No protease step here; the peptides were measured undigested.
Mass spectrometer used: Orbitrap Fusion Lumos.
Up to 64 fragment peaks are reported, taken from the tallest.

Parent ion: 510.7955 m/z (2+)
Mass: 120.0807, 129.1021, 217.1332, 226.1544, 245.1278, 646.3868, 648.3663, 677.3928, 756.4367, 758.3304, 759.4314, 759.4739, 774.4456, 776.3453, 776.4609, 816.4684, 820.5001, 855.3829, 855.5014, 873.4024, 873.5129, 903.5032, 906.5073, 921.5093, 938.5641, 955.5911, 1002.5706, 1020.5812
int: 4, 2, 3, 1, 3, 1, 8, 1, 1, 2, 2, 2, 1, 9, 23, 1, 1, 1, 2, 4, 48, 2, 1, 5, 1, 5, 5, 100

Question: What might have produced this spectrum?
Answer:
1. FPKSRLSSV 99%

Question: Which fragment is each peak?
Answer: {"1020.5812": "prec", "873.5129": "y8", "776.4609": "y7", "648.3663": "y6", "120.0807": "immonium F", "217.1332": "a2", "245.1278": "b2", "903.5032": "b8", "855.5014": "y8-H2O", "759.4314": "y7-NH3", "816.4684": "b7", "226.1544": "internal PK"}

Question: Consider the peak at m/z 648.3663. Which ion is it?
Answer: m/z 648.3663, ion y6, the last 6 residues (SRLSSV), charge 1+.

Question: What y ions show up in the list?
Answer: y6, y7 and y8.

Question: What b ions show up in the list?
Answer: b2, b7 and b8.